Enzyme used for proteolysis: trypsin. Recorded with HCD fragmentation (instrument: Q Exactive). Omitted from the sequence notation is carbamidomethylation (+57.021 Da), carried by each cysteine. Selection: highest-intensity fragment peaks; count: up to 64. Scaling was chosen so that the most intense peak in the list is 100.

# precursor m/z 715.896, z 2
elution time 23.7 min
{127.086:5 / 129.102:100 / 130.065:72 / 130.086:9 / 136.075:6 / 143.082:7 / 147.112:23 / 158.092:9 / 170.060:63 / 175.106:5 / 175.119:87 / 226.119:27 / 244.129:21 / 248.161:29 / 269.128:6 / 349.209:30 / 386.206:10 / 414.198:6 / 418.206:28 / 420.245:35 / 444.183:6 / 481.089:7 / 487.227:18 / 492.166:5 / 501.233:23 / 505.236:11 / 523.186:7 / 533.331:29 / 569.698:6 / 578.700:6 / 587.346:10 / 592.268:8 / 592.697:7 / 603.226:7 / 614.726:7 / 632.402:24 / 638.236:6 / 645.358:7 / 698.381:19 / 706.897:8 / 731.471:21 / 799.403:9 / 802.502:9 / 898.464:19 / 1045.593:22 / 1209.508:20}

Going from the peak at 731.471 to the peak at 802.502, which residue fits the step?
The two peaks differ by 71.031; this matches alanine (A), residue mass 71.037.

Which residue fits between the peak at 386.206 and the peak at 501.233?
The gap equals 115.027 and corresponds to aspartate (D), which has a residue mass of 115.027.

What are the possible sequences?
AADKDQAVVLATTK
Probability: 99%
Runners-up: none in contention

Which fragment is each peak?
147.112 y1 +K; 248.161 y2 +T; 349.209 y3 +T; 420.245 y4 +A; 533.331 y5 +L; 632.402 y6 +V; 731.471 y7 +V; 802.502 y8 +A; 1045.593 y10 +DQ; 587.346 y11 2+ +K; 143.082 b2 +AA; 386.206 b4 +DK; 501.233 b5 +D; 799.403 b8 +QAV; 898.464 b9 +V; 129.102 y1-H2O; 130.086 y1-NH3; 706.897 p-H2O 2+; 414.198 int. DQAV

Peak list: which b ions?
b2, b4, b5, b8 and b9.

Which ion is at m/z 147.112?
m/z 147.112 corresponds to y1, i.e. the last residue (K), charge 1+.

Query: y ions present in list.
y1, y2, y3, y4, y5, y6, y7, y8, y10 and y11.